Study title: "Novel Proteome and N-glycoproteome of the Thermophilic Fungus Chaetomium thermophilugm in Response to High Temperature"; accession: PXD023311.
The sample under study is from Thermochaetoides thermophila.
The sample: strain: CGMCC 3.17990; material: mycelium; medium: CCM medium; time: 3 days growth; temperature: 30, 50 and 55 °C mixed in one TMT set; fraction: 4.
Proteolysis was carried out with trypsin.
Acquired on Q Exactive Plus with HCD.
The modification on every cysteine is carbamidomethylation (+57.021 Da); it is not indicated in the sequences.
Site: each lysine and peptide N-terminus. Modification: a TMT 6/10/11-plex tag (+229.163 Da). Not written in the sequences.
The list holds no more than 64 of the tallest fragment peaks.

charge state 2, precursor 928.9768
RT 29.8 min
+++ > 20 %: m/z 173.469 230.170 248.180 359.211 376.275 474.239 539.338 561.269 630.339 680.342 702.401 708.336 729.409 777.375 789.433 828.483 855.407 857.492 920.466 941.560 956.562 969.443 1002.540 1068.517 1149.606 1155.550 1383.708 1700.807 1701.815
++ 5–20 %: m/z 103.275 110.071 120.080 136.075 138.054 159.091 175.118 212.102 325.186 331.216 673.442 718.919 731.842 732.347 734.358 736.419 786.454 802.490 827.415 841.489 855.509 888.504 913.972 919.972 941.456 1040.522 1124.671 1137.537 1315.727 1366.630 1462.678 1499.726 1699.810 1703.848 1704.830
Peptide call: EDSFFNVSYYK (prob. 99%)
Modified residues: only the fixed ones
Elemental formula: C82[13C]8H127N15[15N]2O25
Calculated mass: 1855.9398 Da
Share of listed intensity explained: 55%
Bond coverage: 10 of 10
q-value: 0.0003
Source protein: NADH-ubiquinone oxidoreductase chain 4 (CTHT_m000480, G1DJA7)
Protein positions: 66-76
Measured neutral mass: 1855.939 Da
Residues the ladder does not order: none
Annotation: 376.275 y1 +K, 539.338 y2 +Y, 702.401 y3 +Y, 789.433 y4 +S, 888.504 y5 +V, 1002.540 y6 +N, 1149.606 y7 +F, 1383.708 y9 +SF, 359.211 b1 +E, 474.239 b2 +D, 561.269 b3 +S, 708.336 b4 +F, 855.407 b5 +F, 969.443 b6 +N, 1068.517 b7 +V, 1155.550 b8 +S, 1137.537 b8-H2O, 331.216 a1, 680.342 a4, 827.415 a5, 941.456 a6, 1040.522 a7, 919.972 p-H2O^2+, 920.466 p-NH3^2+, 120.080 imm. F, 136.075 imm. Y, 230.170 cleaved tag